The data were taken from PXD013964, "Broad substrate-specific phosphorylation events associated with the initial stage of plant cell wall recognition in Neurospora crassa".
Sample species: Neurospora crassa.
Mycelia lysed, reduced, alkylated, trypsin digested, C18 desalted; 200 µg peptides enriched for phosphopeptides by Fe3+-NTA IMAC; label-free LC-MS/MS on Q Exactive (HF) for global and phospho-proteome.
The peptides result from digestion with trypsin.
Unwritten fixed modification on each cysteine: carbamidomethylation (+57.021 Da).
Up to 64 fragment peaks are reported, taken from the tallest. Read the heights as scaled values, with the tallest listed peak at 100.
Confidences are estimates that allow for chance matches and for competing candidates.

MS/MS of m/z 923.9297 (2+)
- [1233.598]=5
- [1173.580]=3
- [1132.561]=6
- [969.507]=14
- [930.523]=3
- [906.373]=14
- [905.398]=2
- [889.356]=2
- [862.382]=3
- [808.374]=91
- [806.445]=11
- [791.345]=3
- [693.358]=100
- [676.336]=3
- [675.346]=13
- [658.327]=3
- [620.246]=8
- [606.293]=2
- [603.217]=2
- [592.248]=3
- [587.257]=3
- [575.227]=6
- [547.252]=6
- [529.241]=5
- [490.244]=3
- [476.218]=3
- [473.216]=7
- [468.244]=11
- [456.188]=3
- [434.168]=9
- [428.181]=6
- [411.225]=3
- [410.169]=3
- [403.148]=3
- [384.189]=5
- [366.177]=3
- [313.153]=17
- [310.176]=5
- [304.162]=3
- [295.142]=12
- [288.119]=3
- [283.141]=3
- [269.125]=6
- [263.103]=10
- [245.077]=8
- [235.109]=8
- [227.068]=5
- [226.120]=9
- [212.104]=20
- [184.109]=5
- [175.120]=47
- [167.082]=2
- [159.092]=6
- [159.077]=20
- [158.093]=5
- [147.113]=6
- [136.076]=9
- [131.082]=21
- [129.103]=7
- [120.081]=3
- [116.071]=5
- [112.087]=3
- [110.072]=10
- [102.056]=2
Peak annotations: 147.113: y1, 310.176: y2, 411.225: y3, 468.244: y4, 693.358: y6, 806.445: y7, 969.507: y8, 1132.561: y9, 159.077: b2, 288.119: b3, 403.148: b4, 129.103: y1-H2O, 675.346: y6-H2O, 676.336: y6-NH3, 131.082: a2, 283.141: PQG internal, 295.142: PNT-H2O internal, 313.153: PNT internal, 384.189: PQGT internal, 410.169: TYY-H2O internal, 428.181: TYY internal, 476.218: PNTY internal, 547.252: PQGTY internal, 102.056: imm(E), 136.076: imm(Y)
Likeliest peptide: SAEDPNTYYIPQGTYK
Confidence: firm, 99%
Modifications: none | Chemical formula: C83H119N19O29 | Calculated monoisotopic mass: 1845.8421 Da | Explained intensity: 46% | Bonds covered: 11 of 15 | From protein: Pentafunctional AROM polypeptide (aro-1, Q8X071) | Position in protein: 615-630 | Measured neutral mass: 1845.845 Da | Order taken from the database: S1-A2, P5-T7, P11-Q12